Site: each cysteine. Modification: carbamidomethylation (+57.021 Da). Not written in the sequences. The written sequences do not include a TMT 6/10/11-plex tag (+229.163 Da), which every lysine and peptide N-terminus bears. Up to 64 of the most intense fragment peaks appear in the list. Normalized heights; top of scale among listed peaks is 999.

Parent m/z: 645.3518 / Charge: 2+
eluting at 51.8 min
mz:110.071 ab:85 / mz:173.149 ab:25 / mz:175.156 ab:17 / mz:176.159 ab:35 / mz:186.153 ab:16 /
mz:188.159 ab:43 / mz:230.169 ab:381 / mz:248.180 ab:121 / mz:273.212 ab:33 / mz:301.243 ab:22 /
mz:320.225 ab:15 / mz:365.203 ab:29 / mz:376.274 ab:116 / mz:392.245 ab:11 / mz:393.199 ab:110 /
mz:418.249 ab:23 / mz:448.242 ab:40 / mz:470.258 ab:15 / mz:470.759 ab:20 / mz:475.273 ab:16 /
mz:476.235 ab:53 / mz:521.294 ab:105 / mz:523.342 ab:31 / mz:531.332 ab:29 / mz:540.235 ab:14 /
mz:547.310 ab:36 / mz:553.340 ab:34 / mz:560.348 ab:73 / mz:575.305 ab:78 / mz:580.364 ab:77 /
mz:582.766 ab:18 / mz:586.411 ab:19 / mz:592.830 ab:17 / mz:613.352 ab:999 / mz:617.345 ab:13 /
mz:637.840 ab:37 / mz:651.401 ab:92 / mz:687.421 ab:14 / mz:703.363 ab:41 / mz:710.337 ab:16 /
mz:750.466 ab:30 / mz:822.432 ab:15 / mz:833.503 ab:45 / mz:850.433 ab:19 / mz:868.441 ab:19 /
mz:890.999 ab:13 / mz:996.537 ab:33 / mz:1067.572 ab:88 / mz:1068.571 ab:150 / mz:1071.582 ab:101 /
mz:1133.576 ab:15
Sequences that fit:
#1 M[Dioxidation]M[Oxidation]VAGFK	40%
#2 other	60%
Observed mass: 1288.689 Da
Peaks accounted for: intact tag (230.17), a1+ (365.20), y1+ (376.27), b1+ (393.20), b2-CH4SO+ (476.24), y2+ (523.34), b2+ (540.24), b3-CH4SO+ (575.31), y3+ (580.36), parent-CH4SO++ (613.35), y4+ (651.40), b5-CH4SO+ (703.36), b4+ (710.34), y5+ (750.47), y6-CH4SO+ (833.50), b6-CH4SO+ (850.43)

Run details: The material is from Mus musculus. Sample conditions: material: CD4+ T cell blasts; extract: streptavidin affinity purification; mixed: p110δ-AviTag vs control pull-down, unstimulated vs TCR-stimulated. Digest: trypsin. Fragmentation: HCD; instrument: Q Exactive Plus.